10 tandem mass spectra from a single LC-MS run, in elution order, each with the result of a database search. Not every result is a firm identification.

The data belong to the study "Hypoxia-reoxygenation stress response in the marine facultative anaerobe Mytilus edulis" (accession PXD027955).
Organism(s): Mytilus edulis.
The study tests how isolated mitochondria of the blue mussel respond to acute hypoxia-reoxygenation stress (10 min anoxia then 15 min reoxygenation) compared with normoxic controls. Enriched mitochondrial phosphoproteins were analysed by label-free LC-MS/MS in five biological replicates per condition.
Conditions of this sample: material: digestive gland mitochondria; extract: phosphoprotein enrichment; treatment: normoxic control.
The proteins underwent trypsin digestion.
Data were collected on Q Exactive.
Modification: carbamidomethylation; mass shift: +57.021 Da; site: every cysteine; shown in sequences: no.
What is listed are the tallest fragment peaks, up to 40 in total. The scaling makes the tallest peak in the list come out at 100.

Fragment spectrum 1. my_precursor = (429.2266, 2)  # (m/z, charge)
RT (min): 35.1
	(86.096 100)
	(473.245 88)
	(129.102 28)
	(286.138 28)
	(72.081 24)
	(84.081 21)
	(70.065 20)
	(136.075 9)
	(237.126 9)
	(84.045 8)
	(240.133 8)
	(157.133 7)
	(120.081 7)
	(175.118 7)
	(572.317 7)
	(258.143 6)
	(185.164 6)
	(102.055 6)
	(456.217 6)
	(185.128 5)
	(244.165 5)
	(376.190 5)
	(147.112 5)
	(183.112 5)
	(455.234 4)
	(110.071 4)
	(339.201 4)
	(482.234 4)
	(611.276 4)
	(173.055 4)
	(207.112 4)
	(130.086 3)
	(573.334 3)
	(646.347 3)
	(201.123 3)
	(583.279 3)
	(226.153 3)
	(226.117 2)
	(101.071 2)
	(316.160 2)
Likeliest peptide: ISFSTSSK at M+1
Assignment confidence: 20%
Other candidates: KEGGNQPK - 5%; another sequence or form - 75%
More than one sequence is compatible with the scan.
Observed mass: 856.439 Da (M+1 peak)
Labelled peaks, assuming the first: 147.112: y1; 201.123: b2; 129.102: y1-H2O; 130.086: y1-NH3; 183.112: b2-H2O; 84.081: immonium K-NH3; 86.096: immonium L/I; 120.081: immonium F

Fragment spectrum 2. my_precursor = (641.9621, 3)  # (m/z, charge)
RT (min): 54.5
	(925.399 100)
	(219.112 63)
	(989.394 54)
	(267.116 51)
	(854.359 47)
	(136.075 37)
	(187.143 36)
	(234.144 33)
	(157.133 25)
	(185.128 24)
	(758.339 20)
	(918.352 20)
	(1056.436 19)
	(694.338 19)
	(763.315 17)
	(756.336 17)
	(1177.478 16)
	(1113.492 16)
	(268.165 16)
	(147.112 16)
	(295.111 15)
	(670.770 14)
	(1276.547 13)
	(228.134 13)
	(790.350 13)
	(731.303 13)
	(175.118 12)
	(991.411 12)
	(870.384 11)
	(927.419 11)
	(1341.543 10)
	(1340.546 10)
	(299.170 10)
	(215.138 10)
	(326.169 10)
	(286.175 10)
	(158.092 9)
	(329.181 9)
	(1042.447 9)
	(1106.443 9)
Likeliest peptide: LATLNAYADHTEM[+15.9949]QN[+0.9840]SK
Assignment confidence: 75%
Other candidates: LATLNAYADHTEM[+15.9949]Q[+0.9840]NSK - 20%
The fragments leave the site open.
Protein match: Uncharacterized protein (MEDL_41114, A0A8S3TCP7)
Observed mass: 1922.864 Da
Labelled peaks, assuming the first: 147.112: y1; 234.144: y2; 854.359: y7; 991.411: y8; 1106.443: y9; 1177.478: y10; 1340.546: y11; 670.770: y11++; 763.315: y13++; 870.384: y15++; 185.128: b2; 286.175: b3; 927.419: y8-CH4SO; 1042.447: y9-CH4SO; 1276.547: y11-CH4SO; 268.165: b3-H2O; 157.133: a2; 299.170: int LNA; 329.181: int TLN; 136.075: immonium Y; 1341.543: y11 M+1

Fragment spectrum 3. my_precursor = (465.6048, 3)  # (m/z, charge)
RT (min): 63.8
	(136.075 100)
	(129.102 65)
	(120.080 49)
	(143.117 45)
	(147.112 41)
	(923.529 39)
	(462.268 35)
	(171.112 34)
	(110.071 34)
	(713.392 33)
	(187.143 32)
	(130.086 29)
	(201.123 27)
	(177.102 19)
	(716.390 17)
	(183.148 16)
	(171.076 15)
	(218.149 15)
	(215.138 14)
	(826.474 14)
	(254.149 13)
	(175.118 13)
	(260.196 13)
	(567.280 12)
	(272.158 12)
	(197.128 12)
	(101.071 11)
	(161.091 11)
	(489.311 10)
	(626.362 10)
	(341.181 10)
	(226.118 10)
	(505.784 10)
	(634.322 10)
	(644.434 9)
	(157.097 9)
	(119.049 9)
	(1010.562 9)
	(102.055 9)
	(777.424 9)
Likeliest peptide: IGLTSPLSHSALAK
Assignment confidence: 95%
PTMs: none
Protein match: Uncharacterized protein (MEDL_39, A0A8S3PP26)
Observed mass: 1393.793 Da
Labelled peaks: 147.112: y1; 218.149: y2; 626.362: y6; 713.392: y7; 826.474: y8; 923.529: y9; 462.268: y9++; 1010.562: y10; 505.784: y10++; 171.112: b2; 129.102: y1-H2O; 130.086: y1-NH3; 201.123: y2-NH3; 143.117: a2; 187.143: int LT-CO; 197.128: int LT-H2O; 215.138: int LT; 254.149: int GLT-H2O; 272.158: int GLT; 110.071: immonium H

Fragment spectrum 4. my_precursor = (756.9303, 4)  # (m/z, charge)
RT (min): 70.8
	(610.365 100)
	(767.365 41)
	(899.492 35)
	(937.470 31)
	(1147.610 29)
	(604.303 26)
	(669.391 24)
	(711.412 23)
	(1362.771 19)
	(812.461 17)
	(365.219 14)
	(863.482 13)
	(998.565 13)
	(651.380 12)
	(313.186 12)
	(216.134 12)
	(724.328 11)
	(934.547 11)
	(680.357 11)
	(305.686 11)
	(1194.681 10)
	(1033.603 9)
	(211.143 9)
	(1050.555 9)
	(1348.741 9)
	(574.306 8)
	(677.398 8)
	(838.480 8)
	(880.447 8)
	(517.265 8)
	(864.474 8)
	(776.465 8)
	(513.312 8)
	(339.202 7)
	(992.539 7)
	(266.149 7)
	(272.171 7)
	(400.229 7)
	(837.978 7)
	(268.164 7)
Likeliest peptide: SKAPLATPPAVSVEPSKPAPVVSTTPIQPR at M+2
Assignment confidence: 99%
PTMs: none
Observed mass: 3023.692 Da (M+2 peak)
Labelled peaks: 272.171: y2; 400.229: y3; 513.312: y4; 610.365: y5; 305.686: y5++; 711.412: y6; 812.461: y7; 899.492: y8; 998.565: y9; 1194.681: y11; 1362.771: y13; 837.978: y16++; 216.134: b2; 669.391: b7; 1033.603: b11; 1348.741: b14; 651.380: b7-H2O; 211.143: int PL; 266.149: int PPA; 268.164: int PAV; 313.186: int PSK; 339.202: int PIQ; 365.219: int PPAV; 838.480: y16++ M+1

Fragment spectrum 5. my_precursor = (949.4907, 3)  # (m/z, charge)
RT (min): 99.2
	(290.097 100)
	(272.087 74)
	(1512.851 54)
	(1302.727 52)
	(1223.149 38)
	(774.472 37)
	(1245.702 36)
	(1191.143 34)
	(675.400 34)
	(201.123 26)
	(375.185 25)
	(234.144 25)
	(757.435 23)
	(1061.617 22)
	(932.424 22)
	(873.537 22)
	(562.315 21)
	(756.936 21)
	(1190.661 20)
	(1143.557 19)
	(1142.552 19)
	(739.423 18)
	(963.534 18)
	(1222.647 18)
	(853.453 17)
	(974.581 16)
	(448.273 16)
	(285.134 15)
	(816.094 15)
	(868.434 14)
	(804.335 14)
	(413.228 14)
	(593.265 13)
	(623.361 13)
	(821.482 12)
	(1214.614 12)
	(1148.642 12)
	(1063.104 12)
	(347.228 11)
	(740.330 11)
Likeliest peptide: SSDIN[+0.9840]GM[+15.9949]SLHFKPIGPSSTVVLNTLSK
Assignment confidence: 60%
Other candidates: another sequence or form - 40%
Observed mass: 2845.450 Da
Labelled peaks: 234.144: y2; 347.228: y3; 448.273: y4; 562.315: y5; 675.400: y6; 774.472: y7; 873.537: y8; 974.581: y9; 1061.617: y10; 1148.642: y11; 1245.702: y12; 623.361: y12++; 1302.727: y13; 1512.851: y15; 756.936: y15++; 1063.104: y20++; 1222.647: y23++; 290.097: b3; 757.435: y7-NH3; 272.087: b3-H2O; 201.123: int SL; 285.134: int HF; 375.185: int SSTV; 413.228: int HFK; 1223.149: y23++ M+1

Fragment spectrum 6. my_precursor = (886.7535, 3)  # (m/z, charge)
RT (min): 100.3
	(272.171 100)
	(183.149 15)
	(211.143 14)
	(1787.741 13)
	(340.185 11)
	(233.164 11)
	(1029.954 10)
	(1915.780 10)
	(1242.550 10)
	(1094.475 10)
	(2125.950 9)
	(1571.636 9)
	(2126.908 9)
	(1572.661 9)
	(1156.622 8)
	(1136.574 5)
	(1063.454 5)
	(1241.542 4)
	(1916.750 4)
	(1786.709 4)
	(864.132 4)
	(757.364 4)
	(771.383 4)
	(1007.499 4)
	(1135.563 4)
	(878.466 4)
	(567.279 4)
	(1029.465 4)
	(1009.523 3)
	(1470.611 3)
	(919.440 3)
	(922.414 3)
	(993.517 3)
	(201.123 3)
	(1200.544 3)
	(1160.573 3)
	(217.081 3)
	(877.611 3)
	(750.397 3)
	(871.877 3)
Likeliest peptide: LFPLESQTNDYCFASN[+0.9840]NIRDPR
Assignment confidence: 25%
Other candidates: LFPLESQTNDYCFASNN[+0.9840]IRDPR - 25%; LFPLESQTN[+0.9840]DYCFASNNIRDPR - 20%; another sequence or form - 30%
The fragments leave the site open.
Observed mass: 2657.239 Da
Labelled peaks, assuming the first: 272.171: y2; 871.877: y14++; 922.414: y15++; 1029.954: y17++; 1094.475: y18++; 1242.550: b21++; 233.164: a2; 183.149: int PL-CO; 211.143: int PL; 217.081: int ES; 340.185: int PLE

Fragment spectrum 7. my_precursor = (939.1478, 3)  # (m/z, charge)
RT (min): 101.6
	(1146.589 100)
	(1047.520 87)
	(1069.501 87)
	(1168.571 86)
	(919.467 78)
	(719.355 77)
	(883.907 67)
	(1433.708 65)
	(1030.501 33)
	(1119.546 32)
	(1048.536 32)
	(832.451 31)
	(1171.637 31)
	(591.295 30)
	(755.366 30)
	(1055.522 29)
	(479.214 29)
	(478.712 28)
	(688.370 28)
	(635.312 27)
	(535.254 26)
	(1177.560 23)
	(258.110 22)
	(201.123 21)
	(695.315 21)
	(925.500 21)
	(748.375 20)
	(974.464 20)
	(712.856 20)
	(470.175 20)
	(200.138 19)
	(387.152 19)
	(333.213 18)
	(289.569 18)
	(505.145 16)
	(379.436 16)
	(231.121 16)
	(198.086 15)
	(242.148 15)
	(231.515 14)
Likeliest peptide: KHANFENDLVTLGTQVQSIQEESVK at M+1
Assignment confidence: 85%
Other candidates: KHANFENDLVTLGTQ[+0.9840]VQSIQEESVK - 10%
Either deamidation, or the instrument picked a heavier isotope.
PTMs: none
Protein match: Spectrin beta chain (MEDL_33066, A0A8S3SNE2)
Observed mass: 2814.422 Da (M+1 peak)
Labelled peaks, assuming the first: 333.213: y3; 591.295: y5; 719.355: y6; 919.467: y8; 1047.520: y9; 1146.589: y10; 478.712: b8++; 1069.501: b9; 535.254: b9++; 1168.571: b10; 635.312: b11++; 1048.536: b19++; 1030.501: y9-NH3; 201.123: int VT; 242.148: int IQ; 258.110: int QE; 387.152: int QEE; 479.214: b8++ M+1

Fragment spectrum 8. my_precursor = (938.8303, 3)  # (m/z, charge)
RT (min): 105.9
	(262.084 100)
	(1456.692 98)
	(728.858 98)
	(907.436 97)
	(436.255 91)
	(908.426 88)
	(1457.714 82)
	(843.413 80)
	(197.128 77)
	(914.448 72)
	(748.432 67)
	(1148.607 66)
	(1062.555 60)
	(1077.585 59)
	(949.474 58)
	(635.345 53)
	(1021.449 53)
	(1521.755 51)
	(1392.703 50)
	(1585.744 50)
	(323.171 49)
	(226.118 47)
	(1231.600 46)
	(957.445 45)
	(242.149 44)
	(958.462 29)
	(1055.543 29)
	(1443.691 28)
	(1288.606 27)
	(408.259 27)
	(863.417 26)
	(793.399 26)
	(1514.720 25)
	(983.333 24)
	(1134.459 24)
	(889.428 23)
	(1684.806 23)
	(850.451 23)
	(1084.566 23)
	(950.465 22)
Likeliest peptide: ADQPPQIAQIPVVPAGPINPTTEQM[+15.9949]GK at M+1
Assignment confidence: 90%
PTMs: oxidation on M25
Protein match: TOM1-like protein 2,Target of Myb protein 1,TOM1-like protein 1 (MEDL_52278, A0A8S3UB76)
Observed mass: 2813.469 Da (M+1 peak)
Labelled peaks: 907.436: y8; 1021.449: y9; 1231.600: y11; 1288.606: y12; 1456.692: y14; 728.858: y14++; 949.474: b9; 1062.555: b10; 1392.703: y14-CH4SO; 226.118: int PAG; 323.171: int QPP; 436.255: int PPQI; 635.345: int PPQIAQ

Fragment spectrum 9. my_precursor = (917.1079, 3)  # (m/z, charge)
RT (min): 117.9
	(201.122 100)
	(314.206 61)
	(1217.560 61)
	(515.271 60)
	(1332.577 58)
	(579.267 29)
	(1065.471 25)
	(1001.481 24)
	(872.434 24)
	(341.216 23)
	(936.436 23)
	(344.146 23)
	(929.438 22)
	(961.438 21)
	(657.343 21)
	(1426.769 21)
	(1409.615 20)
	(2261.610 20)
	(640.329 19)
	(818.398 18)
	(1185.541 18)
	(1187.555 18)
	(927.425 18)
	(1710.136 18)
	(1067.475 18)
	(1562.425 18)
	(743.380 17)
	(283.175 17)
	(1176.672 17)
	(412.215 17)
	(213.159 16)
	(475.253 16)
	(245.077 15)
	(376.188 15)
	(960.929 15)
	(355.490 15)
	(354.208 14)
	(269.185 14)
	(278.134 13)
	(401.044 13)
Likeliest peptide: SLIVDEVAPGKEIDTDEELDAWM[+15.9949]R at M+2
Assignment confidence: 85%
Other candidates: SLIVDEVAPGKEIDTDEELDAW[+15.9949]MR at M+2 - 5%
The fragments leave the site open.
PTMs: oxidation on M23
Observed mass: 2748.302 Da (M+2 peak)
Labelled peaks, assuming the first: 579.267: y4; 1065.471: y8; 960.929: y16++; 1217.560: y21++; 201.122: b2; 314.206: b3; 657.343: b6; 515.271: y4-CH4SO; 743.380: y6-CH4SO; 283.175: int PGK; 344.146: int VDE; 412.215: int PGKE; 640.329: int PGKEID; 961.438: y16++ M+1

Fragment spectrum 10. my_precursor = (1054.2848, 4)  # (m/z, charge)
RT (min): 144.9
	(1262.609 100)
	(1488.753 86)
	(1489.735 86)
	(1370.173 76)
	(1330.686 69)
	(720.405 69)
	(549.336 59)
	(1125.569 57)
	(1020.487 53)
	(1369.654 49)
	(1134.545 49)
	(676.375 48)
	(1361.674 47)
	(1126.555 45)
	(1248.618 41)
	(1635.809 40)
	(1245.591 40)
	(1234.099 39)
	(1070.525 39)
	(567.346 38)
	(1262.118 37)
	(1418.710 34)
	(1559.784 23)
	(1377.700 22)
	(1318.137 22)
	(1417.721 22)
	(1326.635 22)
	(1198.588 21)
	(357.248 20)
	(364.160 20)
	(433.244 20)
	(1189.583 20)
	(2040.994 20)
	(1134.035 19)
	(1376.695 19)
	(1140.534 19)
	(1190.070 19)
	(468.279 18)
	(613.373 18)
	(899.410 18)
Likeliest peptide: SLGPLVFVFTGSGNVSQGAQQ[+0.9840]VFQEFPHEYIEPEHLPK
Assignment confidence: 45%
Other candidates: SLGPLVFVFTGSGNVSQGAQQVFQ[+0.9840]EFPHEYIEPEHLPK - 20%; SLGPLVFVFTGSGNVSQGAQQVFQEFPHEYIEPEHLPK at M+1 - 5%; SLGPLVFVFTGSGNVSQGAQ[+0.9840]QVFQEFPHEYIEPEHLPK - 5%; another sequence or form - 25%
Observed mass: 4213.110 Da
Labelled peaks, assuming the first: 357.248: y3; 720.405: y6; 1488.753: y12; 1635.809: y13; 1020.487: y16++; 1134.545: y18++; 1198.588: y19++; 1234.099: y20++; 1262.609: y21++; 1326.635: y22++; 1370.173: y23++; 468.279: b5; 567.346: b6; 1376.695: b14; 1189.583: y19-H2O++; 1190.070: y19-NH3++; 1318.137: y22-NH3++; 549.336: b6-H2O; 364.160: int PHE; 1377.700: b14 M+1